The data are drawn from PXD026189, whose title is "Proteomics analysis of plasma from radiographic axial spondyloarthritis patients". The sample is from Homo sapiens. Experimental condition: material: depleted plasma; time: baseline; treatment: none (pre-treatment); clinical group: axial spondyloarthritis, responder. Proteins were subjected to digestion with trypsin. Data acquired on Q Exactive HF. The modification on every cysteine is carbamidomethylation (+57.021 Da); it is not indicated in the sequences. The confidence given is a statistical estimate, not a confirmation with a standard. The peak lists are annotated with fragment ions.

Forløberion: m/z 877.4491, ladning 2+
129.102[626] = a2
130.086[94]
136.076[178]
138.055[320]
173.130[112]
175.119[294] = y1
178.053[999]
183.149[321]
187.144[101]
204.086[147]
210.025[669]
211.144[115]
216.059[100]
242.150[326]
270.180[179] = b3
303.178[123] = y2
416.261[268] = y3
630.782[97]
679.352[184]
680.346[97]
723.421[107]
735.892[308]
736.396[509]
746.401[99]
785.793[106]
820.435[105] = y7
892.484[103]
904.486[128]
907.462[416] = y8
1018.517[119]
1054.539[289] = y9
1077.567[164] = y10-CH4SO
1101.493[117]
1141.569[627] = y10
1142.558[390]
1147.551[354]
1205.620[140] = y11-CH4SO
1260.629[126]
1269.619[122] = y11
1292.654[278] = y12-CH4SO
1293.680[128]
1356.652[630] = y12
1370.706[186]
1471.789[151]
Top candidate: GVLQSQSFSGM[Oxidation]TVLQR, probability 99%
Chemical formula: C74H124N22O25S; Monoisotopic mass: 1752.8829 Da; Precursor mass error: +0.4 ppm; Backbone bonds with an ion: 10 of 15; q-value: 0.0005; Protein match: Platelet glycoprotein V (GP5, P40197); Organism: Homo sapiens; Neutral mass: 1752.884 Da; Stretches of unproven order: G1-L3, G10-V13